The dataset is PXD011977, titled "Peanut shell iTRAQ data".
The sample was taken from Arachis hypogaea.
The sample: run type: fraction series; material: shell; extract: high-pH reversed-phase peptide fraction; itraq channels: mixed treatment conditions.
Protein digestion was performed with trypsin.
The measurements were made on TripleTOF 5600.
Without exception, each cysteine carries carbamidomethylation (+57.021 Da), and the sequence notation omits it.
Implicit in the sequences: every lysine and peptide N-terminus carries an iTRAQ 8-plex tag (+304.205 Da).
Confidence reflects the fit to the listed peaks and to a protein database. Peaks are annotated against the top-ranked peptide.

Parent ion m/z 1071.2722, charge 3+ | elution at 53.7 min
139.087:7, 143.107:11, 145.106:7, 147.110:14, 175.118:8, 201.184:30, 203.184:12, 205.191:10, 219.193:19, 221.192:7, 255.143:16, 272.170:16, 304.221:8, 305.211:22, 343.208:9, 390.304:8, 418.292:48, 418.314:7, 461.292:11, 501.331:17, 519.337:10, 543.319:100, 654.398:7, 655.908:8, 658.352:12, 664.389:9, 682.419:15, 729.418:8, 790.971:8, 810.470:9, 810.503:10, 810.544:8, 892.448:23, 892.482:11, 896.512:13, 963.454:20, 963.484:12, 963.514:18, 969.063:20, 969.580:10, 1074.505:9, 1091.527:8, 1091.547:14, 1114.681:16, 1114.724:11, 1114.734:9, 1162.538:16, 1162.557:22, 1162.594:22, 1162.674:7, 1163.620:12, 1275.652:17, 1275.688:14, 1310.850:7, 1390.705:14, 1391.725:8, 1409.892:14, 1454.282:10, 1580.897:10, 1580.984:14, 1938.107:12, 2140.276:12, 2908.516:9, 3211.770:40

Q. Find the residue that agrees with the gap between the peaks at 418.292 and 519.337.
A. A residue mass of 101.048, that of threonine (T), matches the observed gap of 101.045.

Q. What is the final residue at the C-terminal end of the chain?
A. Arginine [R].

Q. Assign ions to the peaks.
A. 175.118 -> y1 | 272.170 -> y2 | 343.208 -> y3 | 543.319 -> y5 | 658.352 -> y6 | 892.448 -> y8 | 963.484 -> y9 | 1091.547 -> y10 | 1162.594 -> y11 | 1275.652 -> y12 | 1390.705 -> y13 | 418.292 -> b1 | 519.337 -> b2 | 682.419 -> b3 | 1114.724 -> b4 | 1310.850 -> b6 | 655.908 -> b6²⁺ | 1409.892 -> b7 | 1580.984 -> b9 | 790.971 -> b9²⁺ | 969.063 -> b12²⁺ | 255.143 -> y2-NH3 | 1074.505 -> y10-NH3 | 501.331 -> b2-H2O | 664.389 -> b3-H2O | 390.304 -> a1 | 3211.770 -> precursor | 305.211 -> tag ion

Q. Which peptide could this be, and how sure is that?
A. LTYKPVVGNLQDIAQAYADSLAPR
P(correct): 0.99